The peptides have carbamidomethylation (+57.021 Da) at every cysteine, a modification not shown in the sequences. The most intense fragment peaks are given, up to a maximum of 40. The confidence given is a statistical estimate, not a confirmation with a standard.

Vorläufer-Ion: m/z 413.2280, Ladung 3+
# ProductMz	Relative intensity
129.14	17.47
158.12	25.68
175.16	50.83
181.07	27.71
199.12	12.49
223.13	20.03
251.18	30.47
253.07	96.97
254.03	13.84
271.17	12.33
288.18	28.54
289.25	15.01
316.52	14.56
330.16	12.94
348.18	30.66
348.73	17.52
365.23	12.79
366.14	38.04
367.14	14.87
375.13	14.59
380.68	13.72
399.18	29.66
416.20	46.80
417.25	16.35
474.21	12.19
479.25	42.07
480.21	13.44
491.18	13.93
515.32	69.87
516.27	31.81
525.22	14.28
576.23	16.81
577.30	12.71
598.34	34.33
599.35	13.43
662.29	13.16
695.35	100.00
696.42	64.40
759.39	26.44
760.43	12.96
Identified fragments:
* 175.16 = y(1)
* 288.18 = y(2)
* 416.20 = y(3)
* 515.32 = y(4)
* 662.29 = y(5)
* 759.39 = y(6)
* 380.68 = y(6)^2
* 479.25 = b(4)
* 576.23 = b(5)
* 158.12 = y(1)-NH3
* 271.17 = y(2)-NH3
* 399.18 = y(3)-NH3
* 199.12 = a(2)
* 417.25 = y(3) iso1
* 480.21 = b(4) iso1
* 516.27 = y(4) iso1
* 760.43 = y(6) iso1
Call: ILHDPM(ox)VQLR [99%]
Modified residues: oxidation on M6; Chemical formula: C54H92N16O15S; Calculated mass: 1236.6649 Da; Precursor error: -2.2 ppm; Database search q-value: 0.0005; Protein: Glutamyl-tRNA reductase (hemA, Q117I4); Organism: Trichodesmium erythraeum

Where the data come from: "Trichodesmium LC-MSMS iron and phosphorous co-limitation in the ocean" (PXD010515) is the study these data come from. Organism: Trichodesmium erythraeum IMS101. Experimental condition: strain: IMS101. Protein digestion was performed with trypsin. Tandem mass spectra were obtained on Orbitrap Fusion. Fragment masses are of low resolution, good to about 0.5 m/z.